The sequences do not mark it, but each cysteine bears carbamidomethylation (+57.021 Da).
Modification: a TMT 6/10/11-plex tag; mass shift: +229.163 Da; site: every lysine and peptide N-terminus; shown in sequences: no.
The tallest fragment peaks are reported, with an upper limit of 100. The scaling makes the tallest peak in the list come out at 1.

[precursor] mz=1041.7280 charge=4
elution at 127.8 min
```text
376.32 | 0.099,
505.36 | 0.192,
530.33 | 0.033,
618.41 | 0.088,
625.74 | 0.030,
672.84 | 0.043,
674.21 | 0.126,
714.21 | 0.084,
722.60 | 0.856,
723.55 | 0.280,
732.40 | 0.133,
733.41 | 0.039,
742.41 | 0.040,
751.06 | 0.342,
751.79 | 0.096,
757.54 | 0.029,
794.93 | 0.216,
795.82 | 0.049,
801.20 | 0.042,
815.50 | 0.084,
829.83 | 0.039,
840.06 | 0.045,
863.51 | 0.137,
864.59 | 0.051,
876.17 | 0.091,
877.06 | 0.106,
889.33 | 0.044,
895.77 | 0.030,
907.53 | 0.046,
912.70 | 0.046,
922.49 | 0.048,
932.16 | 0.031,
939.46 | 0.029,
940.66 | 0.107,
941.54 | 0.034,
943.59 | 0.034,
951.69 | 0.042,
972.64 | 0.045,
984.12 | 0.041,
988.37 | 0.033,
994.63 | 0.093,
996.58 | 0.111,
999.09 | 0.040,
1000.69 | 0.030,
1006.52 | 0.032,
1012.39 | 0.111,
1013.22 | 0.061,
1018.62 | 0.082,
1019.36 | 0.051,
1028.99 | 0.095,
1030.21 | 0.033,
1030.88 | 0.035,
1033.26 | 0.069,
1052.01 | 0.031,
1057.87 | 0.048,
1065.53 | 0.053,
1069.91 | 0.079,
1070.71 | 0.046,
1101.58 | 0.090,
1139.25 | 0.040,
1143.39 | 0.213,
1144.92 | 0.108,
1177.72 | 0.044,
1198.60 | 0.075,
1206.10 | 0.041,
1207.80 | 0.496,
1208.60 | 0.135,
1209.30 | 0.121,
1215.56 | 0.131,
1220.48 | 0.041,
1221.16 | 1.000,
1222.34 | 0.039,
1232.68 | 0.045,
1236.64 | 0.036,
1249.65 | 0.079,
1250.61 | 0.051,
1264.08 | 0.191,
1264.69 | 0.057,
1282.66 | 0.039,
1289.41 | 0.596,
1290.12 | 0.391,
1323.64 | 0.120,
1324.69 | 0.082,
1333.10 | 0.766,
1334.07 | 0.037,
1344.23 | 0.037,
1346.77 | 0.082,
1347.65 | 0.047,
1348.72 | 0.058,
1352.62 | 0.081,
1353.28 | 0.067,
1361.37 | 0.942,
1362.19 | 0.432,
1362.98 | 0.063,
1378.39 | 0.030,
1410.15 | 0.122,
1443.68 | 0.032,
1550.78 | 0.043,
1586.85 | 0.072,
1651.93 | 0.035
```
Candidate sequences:
- FYPDTSFQEDEDYRDFEYSGPPPSAMMNLEK | 99%
Calculated mass: 4162.8858 Da
Mass error: -0.7 ppm
Share of listed intensity explained: 44%
Backbone bonds with an ion: 18 of 30
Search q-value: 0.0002
Organism: Homo sapiens
Measured neutral mass: 4162.883 Da
Order not shown by the fragments: F1-Y2, P3-Q8, E9-D10, E11-R14, D15-F16, P23-S24
Peak assignments:
ion	m/z
y(1)	376.32
y(2)	505.36
y(3)	618.41
y(4)	732.40
y(5)	863.51
y(6)	994.63
y(7)	1065.53
y(9)	1249.65
y(10)	1346.77
y(10) 2+	674.21
y(11)	1443.68
y(11) 2+	722.60
y(12) 2+	751.06
y(14) 2+	876.17
y(21) 2+	1353.28
y(29) 3+	1209.30
b(8)	1215.56
b(14) 2+	1012.39
b(16) 2+	1143.39
b(17) 2+	1207.80
b(18) 2+	1289.41
b(20) 2+	1361.37
b(6)-H2O	922.49
b(19)-H2O 2+	1323.64
y(4) isotope	733.41
y(5) isotope	864.59
y(9) isotope	1250.61
y(10) isotope	1347.65

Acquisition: Source organism: Homo sapiens. Recorded for this sample: fraction: 2. Proteins were proteolysed with trypsin. Data were collected with CID fragmentation on Orbitrap Fusion Lumos. MS2 resolution: low (0.5 m/z tolerance).